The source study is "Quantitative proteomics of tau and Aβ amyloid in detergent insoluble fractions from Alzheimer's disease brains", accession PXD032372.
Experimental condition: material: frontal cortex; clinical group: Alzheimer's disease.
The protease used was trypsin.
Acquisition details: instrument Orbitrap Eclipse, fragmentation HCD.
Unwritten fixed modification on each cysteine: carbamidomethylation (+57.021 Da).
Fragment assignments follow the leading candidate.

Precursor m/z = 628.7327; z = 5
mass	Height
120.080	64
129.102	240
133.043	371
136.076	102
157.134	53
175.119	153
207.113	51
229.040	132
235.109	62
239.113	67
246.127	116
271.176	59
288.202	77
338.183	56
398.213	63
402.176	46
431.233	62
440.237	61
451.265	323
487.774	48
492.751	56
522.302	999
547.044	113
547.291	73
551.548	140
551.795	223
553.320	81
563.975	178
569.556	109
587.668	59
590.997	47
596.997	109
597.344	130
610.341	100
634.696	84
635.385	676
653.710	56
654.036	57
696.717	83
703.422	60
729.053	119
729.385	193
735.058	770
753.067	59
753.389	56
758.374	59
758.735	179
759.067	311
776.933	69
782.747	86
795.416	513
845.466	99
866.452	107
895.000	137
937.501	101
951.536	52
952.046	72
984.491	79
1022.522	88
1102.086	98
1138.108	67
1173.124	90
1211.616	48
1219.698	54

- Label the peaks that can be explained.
  175.119 = y1, 288.202 = y2, 451.265 = y3, 522.302 = y4, 635.385 = y5, 795.416 = y6, 398.213 = y6(2+), 866.452 = y7, 937.501 = y8, 440.237 = b8(2+), 553.320 = b10(2+), 610.341 = b11(2+), 776.933 = b14(2+), 845.466 = b15(2+), 563.975 = b15(3+), 895.000 = b16(2+), 596.997 = b16(3+), 951.536 = b17(2+), 634.696 = b17(3+), 653.710 = b18(3+), 696.717 = b19(3+), 1102.086 = b20(2+), 735.058 = b20(3+), 758.735 = b21(3+), 1173.124 = b22(2+), 271.176 = y2-NH3, 431.233 = b8-H2O(2+), 487.774 = b9-H2O(2+), 207.113 = int AY-CO, 235.109 = int AY, 239.113 = int HT, 133.043 = Imm-C(cam), 136.076 = Imm-Y, 759.067 = b21(3+)+i

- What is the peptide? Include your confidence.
  NSKPIHTTILNPHVHVIGEDAACIAYIR
Assignment confidence: confident, 99%